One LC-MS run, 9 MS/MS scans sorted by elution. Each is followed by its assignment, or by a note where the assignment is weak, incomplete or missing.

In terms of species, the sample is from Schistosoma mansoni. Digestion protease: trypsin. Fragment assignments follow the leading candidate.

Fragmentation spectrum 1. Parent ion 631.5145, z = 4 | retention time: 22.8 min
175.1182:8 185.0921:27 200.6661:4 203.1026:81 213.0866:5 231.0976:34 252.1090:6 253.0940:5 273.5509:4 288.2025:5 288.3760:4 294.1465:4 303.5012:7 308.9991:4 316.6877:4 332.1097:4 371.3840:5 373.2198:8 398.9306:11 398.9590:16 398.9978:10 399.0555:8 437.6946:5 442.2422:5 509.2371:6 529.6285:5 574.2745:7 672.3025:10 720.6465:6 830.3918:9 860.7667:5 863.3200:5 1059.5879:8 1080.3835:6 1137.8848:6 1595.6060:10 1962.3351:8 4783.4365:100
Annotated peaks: 294.1465 [y2 +M[+15.9949]K]; 509.2371 [y4 +TN]; 672.3025 [y5 +Y]; 231.0976 [b2 +TE]; 213.0866 [b2-H2O]; 203.1026 [a2]; 332.1097 [int. TDD]
Likeliest peptide: TETTDDAINHNNTGDDHYTNM[+15.9949]K, weak, 60%

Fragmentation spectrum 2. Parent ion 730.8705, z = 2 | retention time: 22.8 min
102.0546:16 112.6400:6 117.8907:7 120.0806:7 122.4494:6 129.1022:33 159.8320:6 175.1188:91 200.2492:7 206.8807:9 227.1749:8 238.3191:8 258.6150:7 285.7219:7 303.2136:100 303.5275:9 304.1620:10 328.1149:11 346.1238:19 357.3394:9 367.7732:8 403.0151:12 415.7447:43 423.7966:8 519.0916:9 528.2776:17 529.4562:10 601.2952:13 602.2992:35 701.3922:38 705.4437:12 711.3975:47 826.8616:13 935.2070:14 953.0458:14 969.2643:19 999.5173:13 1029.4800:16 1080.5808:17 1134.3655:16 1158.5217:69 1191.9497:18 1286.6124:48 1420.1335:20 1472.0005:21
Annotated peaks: 175.1188 [y1 +R]; 303.2136 [y2 +K]; 415.7447 [y6(2+)]; 346.1238 [b3 +ESE]; 1029.4800 [b9]; 1158.5217 [b10 +E]; 1286.6124 [b11 +K]; 999.5173 [y8-NH3]; 328.1149 [b3-H2O]; 102.0546 [a1]; 528.2776 [int. LREE]
Likeliest peptide: ESEVADLREEKR, strong, 90%
Elemental formula: C59H101N19O24; Mass error: -0.2 ppm

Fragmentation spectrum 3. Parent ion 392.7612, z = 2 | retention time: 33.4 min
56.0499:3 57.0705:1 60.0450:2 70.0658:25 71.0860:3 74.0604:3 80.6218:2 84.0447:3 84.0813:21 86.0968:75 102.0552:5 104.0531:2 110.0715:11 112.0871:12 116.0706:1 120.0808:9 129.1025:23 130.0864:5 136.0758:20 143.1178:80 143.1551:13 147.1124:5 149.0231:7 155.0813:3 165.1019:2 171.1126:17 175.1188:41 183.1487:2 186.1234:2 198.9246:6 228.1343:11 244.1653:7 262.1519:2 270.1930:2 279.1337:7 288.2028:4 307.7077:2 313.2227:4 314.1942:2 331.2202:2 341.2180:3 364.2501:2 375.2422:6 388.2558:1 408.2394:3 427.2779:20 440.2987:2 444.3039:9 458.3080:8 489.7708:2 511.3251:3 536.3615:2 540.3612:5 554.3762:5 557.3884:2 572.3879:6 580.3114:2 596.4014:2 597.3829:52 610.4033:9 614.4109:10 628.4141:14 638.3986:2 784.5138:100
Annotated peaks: 175.1188 [y1 +R]; 331.2202 [y2 +R]; 444.3039 [y3 +L]; 557.3884 [y4 +I]; 614.4109 [y5 +G]; 307.7077 [y5(2+)]; 364.2501 [y6(2+) +L]; 171.1126 [b2 +GL]; 228.1343 [b3 +G]; 341.2180 [b4 +I]; 610.4033 [b6 +LR]; 314.1942 [y2-NH3]; 427.2779 [y3-NH3]; 540.3612 [y4-NH3]; 597.3829 [y5-NH3]; 143.1178 [a2]; 313.2227 [a4]; 784.5138 [prec]; 270.1930 [int. LR]; 440.2987 [int. GILR]; 86.0968 [imm L/I]; 112.0871 [imm R-NH3]
Likeliest peptide: GLGILRR, very strong, 98%
Elemental formula: C34H65N13O8; Mass error: -0.1 ppm

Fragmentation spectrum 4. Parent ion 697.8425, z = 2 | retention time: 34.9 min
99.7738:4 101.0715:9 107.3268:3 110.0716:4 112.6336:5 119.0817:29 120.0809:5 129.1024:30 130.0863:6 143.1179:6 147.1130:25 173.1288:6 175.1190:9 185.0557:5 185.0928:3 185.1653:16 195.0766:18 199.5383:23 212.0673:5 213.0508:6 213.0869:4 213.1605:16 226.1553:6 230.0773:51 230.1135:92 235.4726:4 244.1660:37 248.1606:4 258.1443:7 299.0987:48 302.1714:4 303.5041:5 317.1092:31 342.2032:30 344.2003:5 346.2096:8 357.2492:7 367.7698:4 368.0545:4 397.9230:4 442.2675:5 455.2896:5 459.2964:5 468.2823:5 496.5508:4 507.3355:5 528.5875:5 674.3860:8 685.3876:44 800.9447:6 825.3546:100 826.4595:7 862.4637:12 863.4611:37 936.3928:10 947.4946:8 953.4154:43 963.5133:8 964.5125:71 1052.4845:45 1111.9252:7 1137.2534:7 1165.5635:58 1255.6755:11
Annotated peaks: 175.1190 [y1 +R]; 825.3546 [y6]; 953.4154 [y7 +Q]; 1052.4845 [y8 +V]; 1165.5635 [y9 +L]; 230.1135 [b2 +TQ]; 442.2675 [b4 +LV]; 936.3928 [y7-NH3]; 213.0869 [b2-NH3]; 101.0715 [imm Q]
Likeliest peptide: TQLVQPC[+57.0215]ETYR, very strong, 99%
Elemental formula: C59H95N17O20S; Mass error: +3.2 ppm; Organism: Schistosoma mansoni
Another precursor seems to contribute: DNSLTSTTNLAQK (2+, m/z 696.85): 147.1130 [y1]; 230.0773 [b2]; 317.1092 [b3]; 346.2096 [y3]; 459.2964 [y4]; 674.3860 [y6]; 862.4637 [y8]; 963.5133 [y9]

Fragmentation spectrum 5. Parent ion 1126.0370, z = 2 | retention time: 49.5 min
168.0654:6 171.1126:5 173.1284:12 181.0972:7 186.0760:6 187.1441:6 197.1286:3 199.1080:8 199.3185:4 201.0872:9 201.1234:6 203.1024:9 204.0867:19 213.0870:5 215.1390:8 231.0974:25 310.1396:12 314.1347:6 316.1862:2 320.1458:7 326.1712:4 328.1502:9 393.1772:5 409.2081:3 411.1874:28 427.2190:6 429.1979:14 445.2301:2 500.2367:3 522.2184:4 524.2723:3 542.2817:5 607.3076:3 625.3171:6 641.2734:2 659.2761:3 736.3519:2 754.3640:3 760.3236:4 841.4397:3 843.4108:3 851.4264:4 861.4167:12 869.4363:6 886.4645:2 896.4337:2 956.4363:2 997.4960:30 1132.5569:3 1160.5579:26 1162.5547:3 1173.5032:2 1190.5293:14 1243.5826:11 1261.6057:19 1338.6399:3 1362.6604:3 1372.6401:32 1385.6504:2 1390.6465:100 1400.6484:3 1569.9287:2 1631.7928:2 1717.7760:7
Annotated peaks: 320.1458 [y3 +TEA]; 861.4167 [y8]; 201.1234 [b2 +TV]; 869.4363 [b8]; 997.4960 [b9 +Q]; 1160.5579 [b10 +Y]; 1261.6057 [b11 +T]; 1390.6465 [b12 +E]; 201.0872 [y2-H2O]; 843.4108 [y8-H2O]; 500.2367 [b5-H2O]; 851.4264 [b8-H2O]; 1372.6401 [b12-H2O]; 173.1284 [a2]; 841.4397 [a8]; 1132.5569 [a10]; 1362.6604 [a12]; 171.1126 [int. PT-CO]; 181.0972 [int. PT-H2O]; 187.1441 [int. TI-CO]; 197.1286 [int. TI-H2O]; 199.1080 [int. PT]; 203.1024 [int. ET-CO]; 213.0870 [int. ET-H2O]; 215.1390 [int. TI]; 231.0974 [int. ET]; 310.1396 [int. TEP-H2O]; 316.1862 [int. TIT]; 328.1502 [int. TEP]; 393.1772 [int. QYT]; 429.1979 [int. TEPT]; 445.2301 [int. ETIT]; 522.2184 [int. QYTE]; 542.2817 [int. PTETL]
Likeliest peptide: TVSETITHQYTEPTETLTEA, strong, 90%
Elemental formula: C96H151N23O39; Mass error: +2.4 ppm

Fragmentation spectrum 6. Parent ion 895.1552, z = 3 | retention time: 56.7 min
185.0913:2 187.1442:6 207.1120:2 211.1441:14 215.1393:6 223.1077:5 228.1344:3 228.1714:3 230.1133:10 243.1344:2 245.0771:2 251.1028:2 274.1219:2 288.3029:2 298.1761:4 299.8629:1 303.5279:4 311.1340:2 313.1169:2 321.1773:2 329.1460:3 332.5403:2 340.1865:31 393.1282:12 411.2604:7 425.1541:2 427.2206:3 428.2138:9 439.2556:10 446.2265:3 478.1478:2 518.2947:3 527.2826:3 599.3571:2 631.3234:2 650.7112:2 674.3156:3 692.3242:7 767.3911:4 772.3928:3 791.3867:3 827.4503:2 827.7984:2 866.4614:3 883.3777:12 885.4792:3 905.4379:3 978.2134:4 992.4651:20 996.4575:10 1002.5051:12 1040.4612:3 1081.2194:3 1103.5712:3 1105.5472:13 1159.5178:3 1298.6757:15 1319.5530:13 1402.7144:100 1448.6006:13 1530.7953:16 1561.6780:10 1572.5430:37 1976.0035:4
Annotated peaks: 321.1773 [y3 +SSK]; 692.3242 [y6 +QNE]; 791.3867 [y7 +V]; 905.4379 [y8 +N]; 992.4651 [y9 +S]; 1105.5472 [y10 +L]; 1402.7144 [y13 +PSI]; 1530.7953 [y14 +K]; 1976.0035 [y19]; 274.1219 [y5-NH3(2+)]; 674.3156 [y6-H2O]; 298.1761 [int. PSI]; 340.1865 [int. PLE]; 411.2604 [int. PSIL]; 439.2556 [int. VPLE]
Likeliest peptide: LGVPLEVSGTTVKPSILSNVQNESSK, strong, 90%
Elemental formula: C116H199N31O41; Mass error: -0.1 ppm

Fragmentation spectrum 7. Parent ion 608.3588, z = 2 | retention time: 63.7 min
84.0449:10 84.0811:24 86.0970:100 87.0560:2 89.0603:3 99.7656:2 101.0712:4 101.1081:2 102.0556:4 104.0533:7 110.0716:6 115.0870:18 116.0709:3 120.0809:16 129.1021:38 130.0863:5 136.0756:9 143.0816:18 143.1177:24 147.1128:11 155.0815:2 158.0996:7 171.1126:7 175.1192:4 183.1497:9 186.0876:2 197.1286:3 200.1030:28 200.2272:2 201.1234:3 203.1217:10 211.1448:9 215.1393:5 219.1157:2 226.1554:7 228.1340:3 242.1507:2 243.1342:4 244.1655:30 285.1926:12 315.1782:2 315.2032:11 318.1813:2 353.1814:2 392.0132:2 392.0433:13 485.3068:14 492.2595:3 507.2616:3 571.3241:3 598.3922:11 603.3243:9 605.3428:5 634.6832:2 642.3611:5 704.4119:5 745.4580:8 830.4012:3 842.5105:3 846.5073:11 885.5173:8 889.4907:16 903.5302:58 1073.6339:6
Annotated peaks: 147.1128 [y1 +K]; 244.1655 [y2 +P]; 315.2032 [y3 +A]; 485.3068 [y5 +GL]; 598.3922 [y6 +L]; 745.4580 [y7 +F]; 846.5073 [y8 +T]; 903.5302 [y9 +G]; 1073.6339 [y11 +GL]; 143.0816 [b2 +AA]; 200.1030 [b3 +G]; 129.1021 [y1-H2O]; 130.0863 [y1-NH3]; 226.1554 [y2-H2O]; 885.5173 [y9-H2O]; 115.0870 [a2]; 143.1177 [int. GL-CO]; 171.1126 [int. GL]; 228.1340 [int. GLG]; 242.1507 [int. AGL]; 318.1813 [int. FLG]; 84.0811 [imm K-NH3]; 86.0970 [imm L/I]; 101.1081 [imm K]; 120.0809 [imm F]
Likeliest peptide: AAGLGTFLGLAPK, very strong, 99%
Elemental formula: C57H94N14O15; Mass error: +0.6 ppm; Organism: Schistosoma mansoni
Another precursor seems to contribute: VDIGQVIMSVR (2+, m/z 608.84): 175.1192 [y1]; 492.2595 [y4]; 605.3428 [y5]; 704.4119 [y6]; 889.4907 [y8]

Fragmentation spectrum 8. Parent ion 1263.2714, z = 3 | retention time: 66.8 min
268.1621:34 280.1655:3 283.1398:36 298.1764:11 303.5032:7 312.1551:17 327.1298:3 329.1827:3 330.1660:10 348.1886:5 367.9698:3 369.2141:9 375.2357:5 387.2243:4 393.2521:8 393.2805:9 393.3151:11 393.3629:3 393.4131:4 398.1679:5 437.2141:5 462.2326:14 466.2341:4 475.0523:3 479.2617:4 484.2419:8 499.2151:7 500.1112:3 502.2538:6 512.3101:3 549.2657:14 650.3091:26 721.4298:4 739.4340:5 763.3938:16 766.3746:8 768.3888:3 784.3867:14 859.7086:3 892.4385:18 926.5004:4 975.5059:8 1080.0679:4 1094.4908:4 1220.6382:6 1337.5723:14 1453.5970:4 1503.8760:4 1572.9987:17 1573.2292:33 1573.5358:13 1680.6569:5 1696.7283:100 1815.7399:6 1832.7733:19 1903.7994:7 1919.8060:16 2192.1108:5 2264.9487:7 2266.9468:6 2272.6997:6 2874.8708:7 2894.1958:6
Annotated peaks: 348.1886 [y3 +NSK]; 462.2326 [y4 +N]; 549.2657 [y5 +S]; 650.3091 [y6 +T]; 763.3938 [y7 +I]; 892.4385 [y8 +E]; 1094.4908 [y10 +SD]; 1337.5723 [y12 +NE]; 1696.7283 [y15 +PFD]; 387.2243 [b4]; 502.2538 [b5 +D]; 784.3867 [b8 +PNA]; 1903.7994 [y17-NH3]; 268.1621 [b3-H2O]; 369.2141 [b4-H2O]; 484.2419 [b5-H2O]; 766.3746 [b8-H2O]; 280.1655 [int. PVT-H2O]; 283.1398 [int. PNA]; 298.1764 [int. PVT]; 312.1551 [int. LTD-H2O]; 327.1298 [int. DPN]; 329.1827 [int. LTN]; 330.1660 [int. LTD]; 398.1679 [int. DPNA]; 479.2617 [int. PNAPV]; 512.3101 [int. PVTLT]
Likeliest peptide: ATLTDPNAPVTLTNITMISHPFDNESDEITSNNSK, strong, 90%
Elemental formula: C160H255N43O61S; Mass error: +0.8 ppm; Organism: Schistosoma mansoni

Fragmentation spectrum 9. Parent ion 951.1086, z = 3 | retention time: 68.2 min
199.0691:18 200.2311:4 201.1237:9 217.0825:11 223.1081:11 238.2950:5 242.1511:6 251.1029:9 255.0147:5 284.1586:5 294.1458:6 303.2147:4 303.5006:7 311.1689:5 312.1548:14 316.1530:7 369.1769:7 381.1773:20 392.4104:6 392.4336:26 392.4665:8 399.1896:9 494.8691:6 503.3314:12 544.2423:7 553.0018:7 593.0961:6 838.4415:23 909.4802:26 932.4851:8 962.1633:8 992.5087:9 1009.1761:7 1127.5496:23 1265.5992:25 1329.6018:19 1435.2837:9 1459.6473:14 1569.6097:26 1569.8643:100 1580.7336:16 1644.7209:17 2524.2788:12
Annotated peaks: 303.2147 [y2 +KR]; 503.3314 [y4 +TV]; 838.4415 [y7 +GYD]; 909.4802 [y8 +A]; 1127.5496 [y10 +AM[+15.9949]]; 1329.6018 [y12 +SD]; 1644.7209 [y14 +WE]; 217.0825 [b2 +ES]; 1580.7336 [y14-CH4SO]; 199.0691 [b2-H2O]; 312.1548 [b3-H2O]; 399.1896 [b4-H2O]; 316.1530 [int. SLD]
Likeliest peptide: ESISYLQSLDAWESDAM[+15.9949]AGYDTVKR, strong, 90%
Elemental formula: C123H187N31O45S; Mass error: +0.8 ppm